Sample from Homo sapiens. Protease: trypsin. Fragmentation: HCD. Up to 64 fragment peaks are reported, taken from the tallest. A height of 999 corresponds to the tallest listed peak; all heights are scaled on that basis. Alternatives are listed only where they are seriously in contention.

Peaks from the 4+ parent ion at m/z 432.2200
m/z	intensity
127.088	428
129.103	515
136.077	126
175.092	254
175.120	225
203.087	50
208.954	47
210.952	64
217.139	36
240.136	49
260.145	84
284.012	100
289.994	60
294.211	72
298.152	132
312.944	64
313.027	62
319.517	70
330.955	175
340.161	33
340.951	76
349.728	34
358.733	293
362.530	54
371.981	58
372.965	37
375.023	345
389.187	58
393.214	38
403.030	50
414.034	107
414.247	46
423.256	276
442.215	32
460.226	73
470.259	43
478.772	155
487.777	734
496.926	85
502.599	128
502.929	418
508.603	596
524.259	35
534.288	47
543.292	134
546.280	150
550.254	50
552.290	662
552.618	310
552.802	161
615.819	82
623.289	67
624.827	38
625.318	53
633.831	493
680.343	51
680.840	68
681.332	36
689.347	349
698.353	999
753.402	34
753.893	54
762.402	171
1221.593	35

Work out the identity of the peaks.
175.12 → y1
294.21 → y4 2+
358.73 → y5 2+
423.26 → y6 2+
487.78 → y7 2+
633.83 → y9 2+
698.35 → y10 2+
762.40 → y11 2+
508.60 → y11 3+
203.09 → b2
460.23 → b4
623.29 → b5
349.73 → y5-H2O 2+
414.25 → y6-H2O 2+
478.77 → y7-H2O 2+
543.29 → y8-H2O 2+
624.83 → y9-H2O 2+
625.32 → y9-NH3 2+
689.35 → y10-H2O 2+
753.40 → y11-H2O 2+
753.89 → y11-NH3 2+
442.22 → b4-H2O
175.09 → a2
260.15 → int(MK)
389.19 → int(MKE)
550.25 → int(KEYE)
136.08 → Y immonium

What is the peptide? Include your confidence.
AMKEYEEEERKKR
Match confidence: 90%
Not ruled out: -